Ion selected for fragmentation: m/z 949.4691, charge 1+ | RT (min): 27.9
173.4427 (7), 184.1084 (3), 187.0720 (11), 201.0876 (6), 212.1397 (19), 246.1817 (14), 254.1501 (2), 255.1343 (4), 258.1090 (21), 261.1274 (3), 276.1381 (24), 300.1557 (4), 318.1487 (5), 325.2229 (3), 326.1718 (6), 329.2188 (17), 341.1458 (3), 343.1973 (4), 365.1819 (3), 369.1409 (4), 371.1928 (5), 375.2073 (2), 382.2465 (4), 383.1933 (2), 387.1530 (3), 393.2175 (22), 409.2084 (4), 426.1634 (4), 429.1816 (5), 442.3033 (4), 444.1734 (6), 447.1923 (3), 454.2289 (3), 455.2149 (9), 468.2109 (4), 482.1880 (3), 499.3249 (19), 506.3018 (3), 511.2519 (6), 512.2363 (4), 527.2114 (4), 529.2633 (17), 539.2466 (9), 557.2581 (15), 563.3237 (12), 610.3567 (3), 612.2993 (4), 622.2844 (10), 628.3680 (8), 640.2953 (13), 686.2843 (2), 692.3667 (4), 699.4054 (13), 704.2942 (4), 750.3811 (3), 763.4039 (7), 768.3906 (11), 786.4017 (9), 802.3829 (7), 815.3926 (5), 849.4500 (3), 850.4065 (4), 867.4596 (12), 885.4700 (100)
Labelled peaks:
y2	246.1817
y3	393.2175
y4	506.3018
y5	563.3237
y6	692.3667
y7	763.4039
b2	187.0720
b3	258.1090
b4	387.1530
b5	444.1734
b6	557.2581
b7	704.2942
y3-CH4SO	329.2188
y3-H2O	375.2073
y4-CH4SO	442.3033
y5-CH4SO	499.3249
y6-CH4SO	628.3680
y7-CH4SO	699.4054
b4-H2O	369.1409
b5-H2O	426.1634
b6-H2O	539.2466
b7-CH4SO	640.2953
b7-H2O	686.2843
b8-CH4SO	768.3906
a6	529.2633
precursor-CH4SO	885.4700
int. EGL	300.1557
int. GLM(+15.99)	318.1487
int. AEGL	371.1928
int. EGLM(+15.99)	447.1923
Assignment: GEAEGLM(+15.99)KV
How sure: 0.99
Calculated monoisotopic mass: 948.4586 Da; Explained intensity: 65%; Protein: Solute carrier family 38 member 10 (SLC38A10, Q9HBR0); Protein's organism: Homo sapiens; Measured neutral mass: 948.462 Da

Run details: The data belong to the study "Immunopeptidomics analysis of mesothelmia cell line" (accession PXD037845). The sample is from Homo sapiens. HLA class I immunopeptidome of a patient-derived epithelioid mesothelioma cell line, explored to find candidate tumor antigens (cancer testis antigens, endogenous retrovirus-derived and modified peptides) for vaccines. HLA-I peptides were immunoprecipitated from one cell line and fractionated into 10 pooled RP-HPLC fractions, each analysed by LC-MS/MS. The samples were not digested with a protease. MS used: Orbitrap Fusion.